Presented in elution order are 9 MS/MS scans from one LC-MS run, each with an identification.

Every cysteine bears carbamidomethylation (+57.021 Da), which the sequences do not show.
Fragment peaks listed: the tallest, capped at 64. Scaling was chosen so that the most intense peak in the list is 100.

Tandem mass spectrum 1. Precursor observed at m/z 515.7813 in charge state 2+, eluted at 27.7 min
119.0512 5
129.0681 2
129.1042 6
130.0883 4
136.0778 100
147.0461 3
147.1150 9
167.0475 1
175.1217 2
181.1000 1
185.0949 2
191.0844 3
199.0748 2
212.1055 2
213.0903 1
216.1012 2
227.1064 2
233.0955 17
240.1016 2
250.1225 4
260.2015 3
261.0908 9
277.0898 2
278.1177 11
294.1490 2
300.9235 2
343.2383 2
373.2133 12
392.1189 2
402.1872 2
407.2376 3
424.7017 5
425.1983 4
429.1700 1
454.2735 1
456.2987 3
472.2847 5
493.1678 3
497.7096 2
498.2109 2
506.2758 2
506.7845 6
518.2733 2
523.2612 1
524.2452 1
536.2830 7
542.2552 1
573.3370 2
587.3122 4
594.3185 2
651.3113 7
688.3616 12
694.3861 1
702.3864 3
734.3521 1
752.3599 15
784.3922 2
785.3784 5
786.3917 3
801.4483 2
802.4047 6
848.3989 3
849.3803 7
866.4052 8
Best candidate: QTVETVPEK
Conf.: 0.90
Protein match: BMC domain-containing protein (BTBSAS_20040, A0A1D2K2J0) | Stretches of unproven order: Q1-T2, V3-T5, P7-E8
Fragment ions: 147.1150 -> y(1), 373.2133 -> y(3), 472.2847 -> y(4), 801.4483 -> y(7), 130.0883 -> y(1)-NH3, 454.2735 -> y(4)-H2O, 212.1055 -> b(2)-H2O, 213.0903 -> b(2)-NH3, 542.2552 -> b(5)-NH3

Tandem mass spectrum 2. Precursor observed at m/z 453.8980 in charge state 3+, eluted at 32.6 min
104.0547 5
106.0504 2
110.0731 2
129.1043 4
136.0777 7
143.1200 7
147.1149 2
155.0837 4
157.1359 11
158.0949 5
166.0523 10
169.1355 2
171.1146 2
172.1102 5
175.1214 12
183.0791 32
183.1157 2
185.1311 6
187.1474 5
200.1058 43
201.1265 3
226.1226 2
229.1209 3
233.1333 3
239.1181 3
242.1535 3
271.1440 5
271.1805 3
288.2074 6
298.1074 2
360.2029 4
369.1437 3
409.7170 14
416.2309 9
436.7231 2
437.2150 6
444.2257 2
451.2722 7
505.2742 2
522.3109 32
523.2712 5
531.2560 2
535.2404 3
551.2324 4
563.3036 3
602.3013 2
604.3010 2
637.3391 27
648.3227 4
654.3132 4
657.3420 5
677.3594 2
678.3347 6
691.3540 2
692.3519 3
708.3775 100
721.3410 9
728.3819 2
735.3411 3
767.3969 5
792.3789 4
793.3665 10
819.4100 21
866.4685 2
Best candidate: NANGHVLMYANR
Conf.: 0.90
Protein match: UvrABC system protein B (uvrB, A0A1D2LJC5) | Stretches of unproven order: N1-H5, A10-N11
Fragment ions: 175.1214 -> y(1), 360.2029 -> y(3), 523.2712 -> y(4), 654.3132 -> y(5), 767.3969 -> y(6), 866.4685 -> y(7), 819.4100 -> b(8)-H2O, 158.0949 -> a(2), 104.0547 -> immonium M, 110.0731 -> immonium H, 136.0777 -> immonium Y
Apparently also in the isolation window: AQADAYLR (2+, m/z 454.24): 200.1058 -> b(2), 271.1440 -> b(3), 288.2074 -> y(2), 451.2722 -> y(3), 522.3109 -> y(4), 637.3391 -> y(5), 708.3775 -> y(6)

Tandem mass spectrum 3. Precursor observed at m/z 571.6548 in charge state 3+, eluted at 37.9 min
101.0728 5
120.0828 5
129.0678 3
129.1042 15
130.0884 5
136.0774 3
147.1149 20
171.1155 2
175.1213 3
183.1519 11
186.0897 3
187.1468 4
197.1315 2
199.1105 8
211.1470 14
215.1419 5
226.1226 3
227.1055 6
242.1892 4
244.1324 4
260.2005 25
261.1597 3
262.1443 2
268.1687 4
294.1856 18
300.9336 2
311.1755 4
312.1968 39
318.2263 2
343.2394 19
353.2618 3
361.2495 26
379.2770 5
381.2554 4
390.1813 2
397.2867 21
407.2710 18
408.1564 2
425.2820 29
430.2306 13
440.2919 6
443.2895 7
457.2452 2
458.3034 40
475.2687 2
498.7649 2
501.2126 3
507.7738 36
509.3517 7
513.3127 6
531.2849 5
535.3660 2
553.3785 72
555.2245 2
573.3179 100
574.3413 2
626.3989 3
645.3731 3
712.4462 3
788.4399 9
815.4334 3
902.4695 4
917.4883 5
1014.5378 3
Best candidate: DKVAVIGQSGNLTPADK
Conf.: 0.90
Stretches of unproven order: D1-K2, V3-V5, G7-Q8, G10-L12, P14-A15
Fragment ions: 147.1149 -> y(1), 262.1443 -> y(2), 430.2306 -> y(4), 531.2849 -> y(5), 815.4334 -> y(8), 902.4695 -> y(9), 244.1324 -> b(2), 513.3127 -> b(5), 626.3989 -> b(6), 129.1042 -> y(1)-H2O, 130.0884 -> y(1)-NH3, 226.1226 -> b(2)-H2O, 227.1055 -> b(2)-NH3, 199.1105 -> b(4)-NH3^2, 101.0728 -> immonium Q

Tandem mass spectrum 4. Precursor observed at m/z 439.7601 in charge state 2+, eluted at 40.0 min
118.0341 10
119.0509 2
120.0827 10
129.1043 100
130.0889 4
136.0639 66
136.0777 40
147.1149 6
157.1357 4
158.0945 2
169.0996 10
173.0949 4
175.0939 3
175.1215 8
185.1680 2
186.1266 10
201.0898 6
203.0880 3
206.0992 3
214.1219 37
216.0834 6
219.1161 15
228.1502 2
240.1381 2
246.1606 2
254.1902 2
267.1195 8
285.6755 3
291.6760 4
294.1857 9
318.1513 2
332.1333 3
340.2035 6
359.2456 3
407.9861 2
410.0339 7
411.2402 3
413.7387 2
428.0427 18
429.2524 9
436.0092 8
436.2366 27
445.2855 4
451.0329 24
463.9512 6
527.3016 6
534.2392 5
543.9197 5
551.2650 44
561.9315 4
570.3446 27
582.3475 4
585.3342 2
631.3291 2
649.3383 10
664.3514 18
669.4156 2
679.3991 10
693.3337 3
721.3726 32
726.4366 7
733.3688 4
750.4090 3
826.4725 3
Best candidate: KDIIDFK
Conf.: 0.90
Stretches of unproven order: D2-D5
Fragment ions: 147.1149 -> y(1), 294.1857 -> y(2), 750.4090 -> y(6), 585.3342 -> b(5), 733.3688 -> y(6)-NH3, 120.0827 -> immonium F

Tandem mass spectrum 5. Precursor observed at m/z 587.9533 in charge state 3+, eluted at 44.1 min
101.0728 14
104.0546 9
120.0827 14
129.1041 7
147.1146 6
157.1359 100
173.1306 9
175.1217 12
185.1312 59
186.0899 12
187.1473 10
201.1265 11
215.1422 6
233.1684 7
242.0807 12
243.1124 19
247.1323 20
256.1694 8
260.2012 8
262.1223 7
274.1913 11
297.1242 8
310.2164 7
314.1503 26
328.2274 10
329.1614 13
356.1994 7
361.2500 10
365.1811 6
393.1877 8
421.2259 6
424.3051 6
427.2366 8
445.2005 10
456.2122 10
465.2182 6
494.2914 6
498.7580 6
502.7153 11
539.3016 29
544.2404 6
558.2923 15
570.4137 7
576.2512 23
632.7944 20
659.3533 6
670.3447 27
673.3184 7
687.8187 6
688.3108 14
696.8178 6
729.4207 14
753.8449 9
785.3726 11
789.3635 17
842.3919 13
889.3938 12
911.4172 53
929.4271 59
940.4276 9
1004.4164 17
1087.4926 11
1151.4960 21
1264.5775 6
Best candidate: ALANQLFDSEDHM(ox)VR
Conf.: 0.99
Protein match: Chaperone protein ClpB (clpB, A0A2X0QM83) | Stretches of unproven order: A1-L2, S9-E10
Fragment ions: 175.1217 -> y(1), 274.1913 -> y(2), 421.2259 -> y(3), 558.2923 -> y(4), 673.3184 -> y(5), 889.3938 -> y(7), 445.2005 -> y(7)^2, 1004.4164 -> y(8), 502.7153 -> y(8)^2, 1151.4960 -> y(9), 576.2512 -> y(9)^2, 1264.5775 -> y(10), 632.7944 -> y(10)^2, 696.8178 -> y(11)^2, 753.8449 -> y(12)^2, 789.3635 -> y(13)^2, 185.1312 -> b(2), 256.1694 -> b(3), 494.2914 -> y(4)-CH4SO, 940.4276 -> y(8)-CH4SO, 1087.4926 -> y(9)-CH4SO, 687.8187 -> y(11)-H2O^2, 688.3108 -> y(11)-NH3^2, 785.3726 -> b(14)-H2O^2, 157.1359 -> a(2), 186.0899 -> AN internal, 243.1124 -> NQ internal, 314.1503 -> ANQ internal, 356.1994 -> NQL internal, 427.2366 -> LANQ internal, 101.0728 -> immonium Q, 104.0546 -> immonium M, 120.0827 -> immonium F

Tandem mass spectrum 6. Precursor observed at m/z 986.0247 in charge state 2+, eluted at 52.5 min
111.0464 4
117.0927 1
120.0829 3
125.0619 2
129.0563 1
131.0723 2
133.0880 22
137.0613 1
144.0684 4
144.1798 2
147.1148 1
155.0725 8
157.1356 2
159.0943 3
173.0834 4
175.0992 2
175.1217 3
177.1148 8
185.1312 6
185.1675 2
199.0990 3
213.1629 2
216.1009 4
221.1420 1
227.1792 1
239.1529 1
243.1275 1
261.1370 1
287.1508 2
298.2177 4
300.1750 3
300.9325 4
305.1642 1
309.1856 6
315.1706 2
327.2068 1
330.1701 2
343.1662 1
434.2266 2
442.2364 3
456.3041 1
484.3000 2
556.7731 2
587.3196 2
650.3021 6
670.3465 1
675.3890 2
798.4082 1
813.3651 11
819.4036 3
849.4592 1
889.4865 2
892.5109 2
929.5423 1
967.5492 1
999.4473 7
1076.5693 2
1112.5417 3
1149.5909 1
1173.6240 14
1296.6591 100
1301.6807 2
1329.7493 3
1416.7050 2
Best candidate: IVNDLDQPPSPNLYMVR
Conf.: 0.90
Stretches of unproven order: I1-V2, P9-V16
Fragment ions: 175.1217 -> y(1), 1076.5693 -> y(9), 1173.6240 -> y(10), 587.3196 -> y(10)^2, 1301.6807 -> y(11), 1416.7050 -> y(12), 213.1629 -> b(2), 327.2068 -> b(3), 442.2364 -> b(4), 670.3465 -> b(6), 798.4082 -> b(7), 185.1675 -> a(2)

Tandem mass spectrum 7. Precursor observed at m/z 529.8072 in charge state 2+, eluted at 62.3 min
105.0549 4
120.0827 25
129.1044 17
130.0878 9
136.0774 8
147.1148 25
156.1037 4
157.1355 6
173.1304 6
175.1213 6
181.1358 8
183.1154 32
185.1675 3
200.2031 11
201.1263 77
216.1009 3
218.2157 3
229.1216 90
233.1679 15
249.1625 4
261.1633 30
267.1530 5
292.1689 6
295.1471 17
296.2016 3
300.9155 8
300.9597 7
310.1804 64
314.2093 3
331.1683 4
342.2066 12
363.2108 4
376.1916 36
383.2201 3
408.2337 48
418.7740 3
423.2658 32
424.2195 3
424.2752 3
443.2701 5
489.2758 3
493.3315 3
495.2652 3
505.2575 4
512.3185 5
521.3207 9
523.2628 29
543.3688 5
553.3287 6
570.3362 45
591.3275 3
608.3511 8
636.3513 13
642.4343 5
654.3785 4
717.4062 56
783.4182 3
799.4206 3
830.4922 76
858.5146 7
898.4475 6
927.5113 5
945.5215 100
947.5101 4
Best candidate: IDLFFLYK
Conf.: 0.99
Stretches of unproven order: none
Fragment ions: 147.1148 -> y(1), 310.1804 -> y(2), 423.2658 -> y(3), 570.3362 -> y(4), 717.4062 -> y(5), 830.4922 -> y(6), 945.5215 -> y(7), 229.1216 -> b(2), 342.2066 -> b(3), 489.2758 -> b(4), 636.3513 -> b(5), 129.1044 -> y(1)-H2O, 130.0878 -> y(1)-NH3, 292.1689 -> y(2)-H2O, 927.5113 -> y(7)-H2O, 201.1263 -> a(2), 314.2093 -> a(3), 608.3511 -> a(5), 233.1679 -> LF-CO internal, 261.1633 -> LF internal, 267.1530 -> FF-CO internal, 295.1471 -> FF internal, 376.1916 -> DLF internal, 408.2337 -> LFF internal, 521.3207 -> LFFL internal, 523.2628 -> DLFF internal, 120.0827 -> immonium F, 136.0774 -> immonium Y

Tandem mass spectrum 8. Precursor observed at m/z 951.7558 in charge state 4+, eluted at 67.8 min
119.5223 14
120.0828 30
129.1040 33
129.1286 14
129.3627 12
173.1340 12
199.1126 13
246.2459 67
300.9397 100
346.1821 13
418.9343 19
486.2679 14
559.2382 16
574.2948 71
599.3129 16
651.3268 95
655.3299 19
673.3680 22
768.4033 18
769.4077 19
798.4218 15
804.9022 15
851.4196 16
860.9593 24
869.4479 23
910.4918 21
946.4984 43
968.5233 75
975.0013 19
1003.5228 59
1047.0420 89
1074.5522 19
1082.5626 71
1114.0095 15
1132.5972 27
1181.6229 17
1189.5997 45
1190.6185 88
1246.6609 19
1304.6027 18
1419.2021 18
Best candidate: SKYEFLTVPTFIDVASGEVLSDSKPDTIIPFMEK
Conf.: 0.90
Protein match: Glutaredoxin (BTBSAS_140013, A0A1D2K7X3) | Stretches of unproven order: S1-L6, P9-I12, D13-V14, L20-K24, P25-I29, P30-K34
Fragment ions: 651.3268 -> y(5), 1190.6185 -> y(10), 860.9593 -> y(15)^2, 910.4918 -> y(16)^2, 975.0013 -> y(17)^2, 1003.5228 -> y(18)^2, 1047.0420 -> y(19)^2, 1082.5626 -> y(20)^2, 1189.5997 -> y(22)^2, 768.4033 -> b(6), 869.4479 -> b(7), 968.5233 -> b(8), 129.1040 -> y(1)-H2O, 199.1126 -> b(2)-NH3, 346.1821 -> PTF internal, 574.2948 -> PTFID internal, 673.3680 -> PTFIDV internal, 120.0828 -> immonium F

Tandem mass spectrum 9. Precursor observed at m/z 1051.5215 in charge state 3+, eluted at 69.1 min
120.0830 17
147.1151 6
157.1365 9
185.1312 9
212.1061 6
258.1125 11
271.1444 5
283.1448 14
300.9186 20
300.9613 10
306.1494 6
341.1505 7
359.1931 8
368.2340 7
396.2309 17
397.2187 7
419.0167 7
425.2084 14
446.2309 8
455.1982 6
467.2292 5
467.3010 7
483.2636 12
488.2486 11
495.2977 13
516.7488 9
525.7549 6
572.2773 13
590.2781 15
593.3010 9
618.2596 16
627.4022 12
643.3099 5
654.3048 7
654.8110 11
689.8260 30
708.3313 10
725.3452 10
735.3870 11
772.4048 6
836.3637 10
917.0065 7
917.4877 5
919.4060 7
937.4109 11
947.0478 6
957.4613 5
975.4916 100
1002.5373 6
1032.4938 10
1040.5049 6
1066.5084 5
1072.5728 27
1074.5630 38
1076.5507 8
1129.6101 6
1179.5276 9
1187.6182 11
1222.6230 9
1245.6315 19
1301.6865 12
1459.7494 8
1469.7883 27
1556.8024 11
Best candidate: NPENYFATIEQAAFSPANIVPGIDFSPDK
Conf.: 0.90
Stretches of unproven order: N1-P2, F6-A7, I9-E10, Q11-F14, P16-A17, N18-I19, P21-I23, P27-D28
Fragment ions: 147.1151 -> y(1), 359.1931 -> y(3), 446.2309 -> y(4), 593.3010 -> y(5), 708.3313 -> y(6), 975.4916 -> y(9), 488.2486 -> y(9)^2, 1074.5630 -> y(10), 1301.6865 -> y(12), 1469.7883 -> y(14), 735.3870 -> y(14)^2, 1556.8024 -> y(15), 212.1061 -> b(2), 341.1505 -> b(3), 455.1982 -> b(4), 618.2596 -> b(5), 836.3637 -> b(7), 937.4109 -> b(8), 1179.5276 -> b(10), 957.4613 -> y(9)-H2O, 919.4060 -> b(8)-H2O, 1032.4938 -> b(9)-H2O, 258.1125 -> EQ internal, 271.1444 -> QAA internal, 283.1448 -> PAN internal, 306.1494 -> AFS internal, 396.2309 -> PANI internal, 495.2977 -> PANIV internal, 120.0830 -> immonium F

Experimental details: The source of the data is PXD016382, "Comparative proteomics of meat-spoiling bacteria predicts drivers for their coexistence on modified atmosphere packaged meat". Recorded for this sample: material: bacterial cells; medium: meat simulation medium; time: exponential growth phase. Proteins were cut into peptides with trypsin. Recorded with HCD fragmentation (instrument: Q Exactive HF-X).